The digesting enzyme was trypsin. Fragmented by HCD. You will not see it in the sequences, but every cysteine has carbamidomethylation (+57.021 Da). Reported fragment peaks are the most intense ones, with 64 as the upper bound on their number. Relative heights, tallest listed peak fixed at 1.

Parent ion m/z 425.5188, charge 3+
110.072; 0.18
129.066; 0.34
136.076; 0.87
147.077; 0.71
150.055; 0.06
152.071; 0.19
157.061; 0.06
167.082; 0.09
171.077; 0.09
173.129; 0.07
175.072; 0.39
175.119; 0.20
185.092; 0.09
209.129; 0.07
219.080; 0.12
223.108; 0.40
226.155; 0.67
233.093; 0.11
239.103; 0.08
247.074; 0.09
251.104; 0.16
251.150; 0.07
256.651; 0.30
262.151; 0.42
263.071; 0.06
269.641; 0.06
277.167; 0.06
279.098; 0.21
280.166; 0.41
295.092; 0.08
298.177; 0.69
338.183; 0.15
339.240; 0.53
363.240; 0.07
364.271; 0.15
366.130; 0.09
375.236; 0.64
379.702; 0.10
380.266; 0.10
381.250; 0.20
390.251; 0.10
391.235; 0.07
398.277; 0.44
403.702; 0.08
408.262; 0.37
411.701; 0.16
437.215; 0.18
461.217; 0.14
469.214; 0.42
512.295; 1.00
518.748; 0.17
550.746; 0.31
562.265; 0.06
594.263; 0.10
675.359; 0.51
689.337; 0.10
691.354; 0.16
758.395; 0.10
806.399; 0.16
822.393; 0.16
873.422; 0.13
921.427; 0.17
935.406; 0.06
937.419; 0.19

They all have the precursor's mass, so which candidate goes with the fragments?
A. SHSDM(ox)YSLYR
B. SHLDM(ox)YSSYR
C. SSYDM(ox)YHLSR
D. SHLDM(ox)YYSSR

C

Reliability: very high
Peak labels: 175.119 is y_1, 262.151 is y_2, 375.236 is y_3, 512.295 is y_4, 256.651 is y_4^2+, 675.359 is y_5, 338.183 is y_5^2+, 822.393 is y_6, 411.701 is y_6^2+, 937.419 is y_7, 469.214 is y_7^2+, 550.746 is y_8^2+, 594.263 is y_9^2+, 175.072 is b_2, 758.395 is y_6-CH4SO, 379.702 is y_6-CH4SO^2+, 873.422 is y_7-CH4SO, 437.215 is y_7-CH4SO^2+, 518.748 is y_8-CH4SO^2+, 562.265 is y_9-CH4SO^2+, 157.061 is b_2-H2O, 147.077 is a_2, 223.108 is internal-SY-CO, 233.093 is internal-SY-H2O, 251.104 is internal-SY, 251.150 is internal-HL, 263.071 is internal-DM(ox), 279.098 is internal-YD, 366.130 is internal-SYD, 110.072 is immonium H, 136.076 is immonium Y